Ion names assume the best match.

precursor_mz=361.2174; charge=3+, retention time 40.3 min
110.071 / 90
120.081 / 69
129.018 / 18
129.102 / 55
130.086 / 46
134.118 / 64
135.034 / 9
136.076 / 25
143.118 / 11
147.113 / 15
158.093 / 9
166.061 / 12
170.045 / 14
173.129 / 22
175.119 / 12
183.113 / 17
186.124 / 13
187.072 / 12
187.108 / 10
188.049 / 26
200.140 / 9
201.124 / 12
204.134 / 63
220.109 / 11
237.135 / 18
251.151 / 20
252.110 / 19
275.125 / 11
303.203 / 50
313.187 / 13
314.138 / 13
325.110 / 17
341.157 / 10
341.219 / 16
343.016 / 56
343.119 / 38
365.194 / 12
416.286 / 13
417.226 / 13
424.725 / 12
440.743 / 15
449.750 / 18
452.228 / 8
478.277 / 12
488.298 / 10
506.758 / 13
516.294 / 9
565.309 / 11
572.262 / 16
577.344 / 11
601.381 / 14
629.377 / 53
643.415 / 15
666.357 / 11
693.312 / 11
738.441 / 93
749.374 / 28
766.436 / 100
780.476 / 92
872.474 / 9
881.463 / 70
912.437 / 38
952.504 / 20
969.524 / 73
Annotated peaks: 780.48 is y7, 110.07 is imm. H, 204.13 is y2, 129.10 is y1-H2O, 303.20 is y3, 130.09 is y1-NH3, 341.22 is int(NII), 147.11 is y1, 643.42 is y6, 416.29 is y4, 186.12 is y2-H2O, 478.28 is int(HNII), 365.19 is int(HNI), 666.36 is b6, 187.11 is y2-NH3, 452.23 is int(TVHN)
Shortlist:
  TTVHNIIVGK 99%
Error: +1.1 ppm | Explained intensity: 30% | Protein match: Oxysterol-binding protein 1 (OSBP, P22059) | Location: 580-589 | Observed mass: 1080.630 Da | Order not shown by the fragments: T1-V3, N5-I6

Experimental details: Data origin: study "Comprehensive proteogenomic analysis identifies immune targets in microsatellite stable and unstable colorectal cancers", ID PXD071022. Organism: Homo sapiens. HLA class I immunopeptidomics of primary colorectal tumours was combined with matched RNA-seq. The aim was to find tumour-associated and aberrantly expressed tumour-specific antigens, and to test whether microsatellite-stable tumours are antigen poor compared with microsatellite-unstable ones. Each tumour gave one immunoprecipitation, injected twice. Sample details: material: primary tumor tissue (colon); clinical group: colorectal adenocarcinoma; extract: HLA class I peptides (W6/32 immunoprecipitation). The peptides were analyzed without enzymatic digestion. Run on Orbitrap Ascend.